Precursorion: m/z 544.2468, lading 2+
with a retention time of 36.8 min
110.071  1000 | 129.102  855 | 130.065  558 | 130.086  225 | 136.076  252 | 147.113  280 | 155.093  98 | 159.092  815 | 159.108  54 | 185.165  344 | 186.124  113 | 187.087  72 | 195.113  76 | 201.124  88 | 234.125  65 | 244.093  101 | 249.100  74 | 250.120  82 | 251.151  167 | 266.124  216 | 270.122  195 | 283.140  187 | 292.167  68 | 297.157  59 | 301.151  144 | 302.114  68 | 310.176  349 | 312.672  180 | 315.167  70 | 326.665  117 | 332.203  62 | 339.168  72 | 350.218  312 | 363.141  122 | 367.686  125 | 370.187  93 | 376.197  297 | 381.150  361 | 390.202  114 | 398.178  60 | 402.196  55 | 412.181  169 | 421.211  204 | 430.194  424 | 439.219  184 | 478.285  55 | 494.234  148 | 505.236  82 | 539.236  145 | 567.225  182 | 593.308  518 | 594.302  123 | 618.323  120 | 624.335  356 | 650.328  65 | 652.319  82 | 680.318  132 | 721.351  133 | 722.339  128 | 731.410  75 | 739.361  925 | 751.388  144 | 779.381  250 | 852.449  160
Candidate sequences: not identified

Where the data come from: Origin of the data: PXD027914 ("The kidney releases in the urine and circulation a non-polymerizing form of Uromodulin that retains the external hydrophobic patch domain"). The sample was taken from Homo sapiens. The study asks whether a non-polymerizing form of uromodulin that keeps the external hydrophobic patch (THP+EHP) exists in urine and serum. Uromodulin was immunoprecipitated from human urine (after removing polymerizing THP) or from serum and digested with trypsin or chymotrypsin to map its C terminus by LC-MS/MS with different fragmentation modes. Immunoprecipitation with anti-THP+EHP antibody; urea denaturation, TCEP reduction, chloroacetamide alkylation, PNGase F deglycosylation, trypsin/LysC or chymotrypsin digestion, C18 cleanup; Orbitrap Fusion Lumos (CID or EThcD) or Exploris 480 with FAIMS. Conditions of this sample: material: urine; method: Orbitrap Exploris 480, FAIMS 3 compensation voltages, 180 min gradient. The digesting enzyme was trypsin. The peptide ions were fragmented by HCD.